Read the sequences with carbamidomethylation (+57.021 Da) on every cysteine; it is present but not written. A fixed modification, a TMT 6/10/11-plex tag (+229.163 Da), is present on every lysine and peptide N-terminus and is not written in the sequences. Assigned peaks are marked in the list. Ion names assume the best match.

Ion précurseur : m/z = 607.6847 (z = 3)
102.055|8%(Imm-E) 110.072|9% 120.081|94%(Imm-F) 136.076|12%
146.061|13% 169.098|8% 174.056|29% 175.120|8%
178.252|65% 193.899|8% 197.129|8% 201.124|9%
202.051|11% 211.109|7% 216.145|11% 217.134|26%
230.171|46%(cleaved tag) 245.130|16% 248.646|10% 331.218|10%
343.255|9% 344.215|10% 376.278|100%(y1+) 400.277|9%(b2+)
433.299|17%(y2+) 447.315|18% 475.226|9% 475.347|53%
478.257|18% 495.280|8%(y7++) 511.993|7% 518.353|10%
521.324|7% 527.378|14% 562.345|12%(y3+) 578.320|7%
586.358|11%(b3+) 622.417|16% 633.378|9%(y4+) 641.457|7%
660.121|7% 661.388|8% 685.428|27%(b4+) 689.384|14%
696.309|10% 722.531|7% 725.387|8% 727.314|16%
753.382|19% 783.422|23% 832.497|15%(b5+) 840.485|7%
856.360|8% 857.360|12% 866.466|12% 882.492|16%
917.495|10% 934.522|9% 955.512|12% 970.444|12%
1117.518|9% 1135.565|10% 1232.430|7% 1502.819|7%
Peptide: GIWVFVEQAEGK
Certainty: 0.99
Mods: only the fixed ones
Chemical formula: C80[13C]8H135N17[15N]2O22
Precursor mass error: +4.6 ppm
Cleavages seen: 8 of 11
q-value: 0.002
Protein's organism: Desulfitobacterium hafniense
Neutral mass: 1820.032 Da
Order taken from the database: G1-I2, V6-Q8

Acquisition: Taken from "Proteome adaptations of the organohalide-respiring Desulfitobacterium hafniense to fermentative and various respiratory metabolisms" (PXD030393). The sample originates from Desulfitobacterium hafniense DCB-2. Sample conditions: strain: DCB-2; material: cells; extract: OFF-Gel peptide fraction; fraction: 02. Digestion was done with trypsin. MS instrument: Orbitrap Fusion Lumos | fragmentation: HCD.